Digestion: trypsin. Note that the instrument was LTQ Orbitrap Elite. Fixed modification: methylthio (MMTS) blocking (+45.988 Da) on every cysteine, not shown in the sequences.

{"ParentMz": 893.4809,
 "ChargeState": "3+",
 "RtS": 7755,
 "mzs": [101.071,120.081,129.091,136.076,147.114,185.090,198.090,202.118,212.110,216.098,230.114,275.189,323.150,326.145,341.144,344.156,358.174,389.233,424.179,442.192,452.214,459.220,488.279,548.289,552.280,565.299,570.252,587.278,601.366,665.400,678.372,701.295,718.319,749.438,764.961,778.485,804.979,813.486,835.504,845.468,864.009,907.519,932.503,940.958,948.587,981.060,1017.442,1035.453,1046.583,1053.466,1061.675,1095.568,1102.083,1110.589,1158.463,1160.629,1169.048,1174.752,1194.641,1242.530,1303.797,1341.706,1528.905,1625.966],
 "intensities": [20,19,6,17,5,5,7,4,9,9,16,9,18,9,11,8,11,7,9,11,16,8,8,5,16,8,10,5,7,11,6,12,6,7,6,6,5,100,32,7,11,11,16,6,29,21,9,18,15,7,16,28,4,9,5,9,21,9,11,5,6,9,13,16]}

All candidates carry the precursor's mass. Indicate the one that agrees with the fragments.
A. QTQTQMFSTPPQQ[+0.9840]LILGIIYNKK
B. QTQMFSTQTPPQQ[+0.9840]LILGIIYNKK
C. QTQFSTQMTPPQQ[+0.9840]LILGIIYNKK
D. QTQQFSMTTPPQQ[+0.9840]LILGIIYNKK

The answer is A, QTQTQMFSTPPQQ[+0.9840]LILGIIYNKK. Count of matched b and y ions: 22 for A, 16 for B, 16 for C and 16 for D.

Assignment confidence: strong
Also possible: QTQTQMFSTPPQ[+0.9840]QLILGIIYNKK [very weak]
Marked peaks (best match): 101.07 (a1) | 120.08 (imm. F) | 136.08 (imm. Y) | 147.11 (y1) | 202.12 (a2) | 230.11 (b2) | 341.14 (b3-NH3) | 358.17 (b3) | 442.19 (b4-NH3) | 452.21 (PPQQ[+0.9840] internal) | 459.22 (b4) | 565.30 (PPQQ[+0.9840]L internal) | 570.25 (b5-NH3) | 587.28 (b5) | 665.40 (y5) | 701.30 (b6-NH3) | 718.32 (b6) | 764.96 (y13^2) | 778.49 (y6) | 804.98 (y14-NH3^2) | 813.49 (y14^2) | 835.50 (y7) | 864.01 (y15^2) | 907.52 (y16^2) | 948.59 (y8) | 981.06 (y17^2) | 1035.45 (b9-H2O) | 1046.58 (y18^2) | 1053.47 (b9) | 1061.68 (y9) | 1102.08 (y19-NH3^2) | 1174.75 (y10) | 1303.80 (y11) | 1528.91 (y13) | 1625.97 (y14)